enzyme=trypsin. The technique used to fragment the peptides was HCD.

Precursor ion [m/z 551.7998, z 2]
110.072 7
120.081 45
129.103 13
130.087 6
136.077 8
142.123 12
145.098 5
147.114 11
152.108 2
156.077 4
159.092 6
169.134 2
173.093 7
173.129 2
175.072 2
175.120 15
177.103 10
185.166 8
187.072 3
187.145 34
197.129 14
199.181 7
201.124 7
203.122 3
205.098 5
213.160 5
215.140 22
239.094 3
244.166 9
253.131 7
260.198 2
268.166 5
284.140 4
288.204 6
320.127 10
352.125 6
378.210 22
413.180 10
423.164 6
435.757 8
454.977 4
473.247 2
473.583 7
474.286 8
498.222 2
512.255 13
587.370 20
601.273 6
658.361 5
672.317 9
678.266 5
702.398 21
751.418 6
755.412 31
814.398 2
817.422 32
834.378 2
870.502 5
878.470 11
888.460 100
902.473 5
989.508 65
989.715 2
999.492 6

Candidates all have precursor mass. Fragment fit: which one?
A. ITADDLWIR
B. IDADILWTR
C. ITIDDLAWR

Option: A; peptide: ITADDLWIR. Looking at matched b and y ions, we get 9 for A, 2 for B and 4 for C.

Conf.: very high, 99%
Fragment matches:
145.098 → internal TA-CO
159.092 → imm. W
173.093 → internal TA
175.120 → y1
187.072 → internal AD
187.145 → a2
197.129 → b2-H2O
215.140 → b2
268.166 → b3-H2O
288.204 → y2
474.286 → y3
498.222 → b5-H2O
587.370 → y4
702.398 → y5
817.422 → y6
888.460 → y7
989.508 → y8